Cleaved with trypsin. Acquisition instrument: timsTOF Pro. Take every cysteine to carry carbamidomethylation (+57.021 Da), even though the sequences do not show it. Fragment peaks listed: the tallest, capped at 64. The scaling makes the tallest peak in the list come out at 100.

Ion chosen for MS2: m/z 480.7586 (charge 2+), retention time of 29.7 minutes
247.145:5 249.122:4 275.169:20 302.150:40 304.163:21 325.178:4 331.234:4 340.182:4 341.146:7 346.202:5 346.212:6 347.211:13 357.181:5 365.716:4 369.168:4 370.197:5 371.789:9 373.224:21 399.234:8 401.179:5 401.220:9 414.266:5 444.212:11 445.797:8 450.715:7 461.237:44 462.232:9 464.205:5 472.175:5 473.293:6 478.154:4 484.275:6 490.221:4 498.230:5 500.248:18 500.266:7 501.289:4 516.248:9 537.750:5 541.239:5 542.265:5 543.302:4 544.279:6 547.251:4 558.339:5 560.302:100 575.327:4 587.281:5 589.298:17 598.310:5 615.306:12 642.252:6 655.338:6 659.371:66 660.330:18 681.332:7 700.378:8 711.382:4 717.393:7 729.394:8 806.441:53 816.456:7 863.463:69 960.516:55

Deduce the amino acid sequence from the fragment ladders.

The uncharged mass of the precursor at m/z 480.7586 (2+) is 959.503 Da.

y ladder, starting at 19.018 for water plus a proton, read from the C-terminus:
y? 275.169: +256.151 = a gap that fits K + Q (order open)
y? 346.212: +71.043 = A
y? 461.237: +115.025 = D
y? 560.302: +99.065 = V
y? 659.371: +99.069 = V
y? 806.441: +147.070 = F
y? 863.463: +57.022 = G
From the last y ion up to MH+: 97.05 = P

b ions in order from the N-terminus, measured from a proton (1.007):
b? 302.150: +301.143 = a stretch that the mass alone does not identify
b? 401.220: +99.070 = V
b? 615.306: +214.086 = a gap that fits D + V (order open)

These singly charged ions give only part of the sequence: PGFVVDA(256.151 Da).

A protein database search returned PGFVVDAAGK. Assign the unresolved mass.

AGK weighs 256.154, for the gap of 256.151.
The whole peptide comes to 959.508 Da, against 959.503 measured.

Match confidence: 99%
Identified fragments:
560.30	y6
863.46	y9
659.37	y7
960.52	precursor
806.44	y8
461.24	y5
302.15	b3
304.16	internal GFV
373.22	a4
275.17	y3
615.31	b6
444.21	y5-NH3
401.22	b4
346.21	y4
247.15	internal FV